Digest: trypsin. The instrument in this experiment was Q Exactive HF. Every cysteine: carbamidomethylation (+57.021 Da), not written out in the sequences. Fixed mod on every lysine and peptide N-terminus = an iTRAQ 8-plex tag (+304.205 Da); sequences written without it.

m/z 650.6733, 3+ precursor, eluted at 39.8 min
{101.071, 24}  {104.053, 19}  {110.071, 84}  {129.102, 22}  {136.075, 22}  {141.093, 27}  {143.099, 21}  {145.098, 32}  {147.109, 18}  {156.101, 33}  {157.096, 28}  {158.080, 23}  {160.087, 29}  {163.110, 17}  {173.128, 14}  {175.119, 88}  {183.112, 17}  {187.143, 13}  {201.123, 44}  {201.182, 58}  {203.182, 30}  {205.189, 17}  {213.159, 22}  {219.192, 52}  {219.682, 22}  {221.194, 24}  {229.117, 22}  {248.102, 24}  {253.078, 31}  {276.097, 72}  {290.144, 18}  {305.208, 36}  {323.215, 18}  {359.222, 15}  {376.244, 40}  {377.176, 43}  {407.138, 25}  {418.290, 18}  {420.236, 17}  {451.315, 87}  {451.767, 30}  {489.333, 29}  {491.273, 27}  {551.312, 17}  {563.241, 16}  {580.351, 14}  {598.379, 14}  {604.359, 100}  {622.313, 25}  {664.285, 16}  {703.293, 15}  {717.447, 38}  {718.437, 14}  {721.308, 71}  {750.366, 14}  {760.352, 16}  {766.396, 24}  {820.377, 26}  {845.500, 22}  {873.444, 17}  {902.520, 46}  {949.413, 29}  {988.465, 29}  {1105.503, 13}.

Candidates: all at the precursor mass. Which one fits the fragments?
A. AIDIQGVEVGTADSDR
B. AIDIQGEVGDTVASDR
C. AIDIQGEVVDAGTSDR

Select A (AIDIQGVEVGTADSDR).

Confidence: 99%
Fragment annotation: 604.359 b3, 175.119 y1, 721.308 y7, 902.520 b6, 377.176 y3, 376.244 b1, 717.447 b4, 949.413 y9, 489.333 b2, 820.377 y8, 101.071 Imm-Q, 845.500 b5, 290.144 y2, 664.285 y6, 563.241 y5, 703.293 y7-H2O, 1105.503 y11